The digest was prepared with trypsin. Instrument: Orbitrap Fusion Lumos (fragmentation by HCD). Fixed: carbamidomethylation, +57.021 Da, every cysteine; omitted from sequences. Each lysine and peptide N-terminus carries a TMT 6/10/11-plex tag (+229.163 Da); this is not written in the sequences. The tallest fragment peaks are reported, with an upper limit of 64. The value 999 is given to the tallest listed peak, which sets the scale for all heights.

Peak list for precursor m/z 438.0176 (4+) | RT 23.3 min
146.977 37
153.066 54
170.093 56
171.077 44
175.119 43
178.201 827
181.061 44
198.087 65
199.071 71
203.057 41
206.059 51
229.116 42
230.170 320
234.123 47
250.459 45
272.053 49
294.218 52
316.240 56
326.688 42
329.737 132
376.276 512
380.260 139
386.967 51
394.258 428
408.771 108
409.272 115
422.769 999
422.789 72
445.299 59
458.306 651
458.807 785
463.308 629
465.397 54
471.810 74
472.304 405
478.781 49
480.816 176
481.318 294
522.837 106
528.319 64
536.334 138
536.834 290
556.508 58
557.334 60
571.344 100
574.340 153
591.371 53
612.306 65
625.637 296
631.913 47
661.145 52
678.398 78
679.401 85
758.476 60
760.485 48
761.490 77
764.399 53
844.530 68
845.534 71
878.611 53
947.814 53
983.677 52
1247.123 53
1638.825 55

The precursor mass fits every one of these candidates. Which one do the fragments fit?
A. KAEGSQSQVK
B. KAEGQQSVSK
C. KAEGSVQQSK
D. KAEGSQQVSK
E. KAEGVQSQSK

E; KAEGVQSQSK. Count the b and y ions that match: 6 for A, 7 for B, 8 for C, 7 for D and 11 for E.

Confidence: 99%
Annotation: y1 (376.276), y2 (463.308), y3 (591.371), y4 (678.398), b1++ (294.218), b2++ (329.737), b3++ (394.258), b4 (844.530), b4++ (422.769), b5++ (472.304), b6++ (536.334), y2-H2O (445.299), y3-NH3 (574.340), tag ion (230.170), b4 isotope (845.534)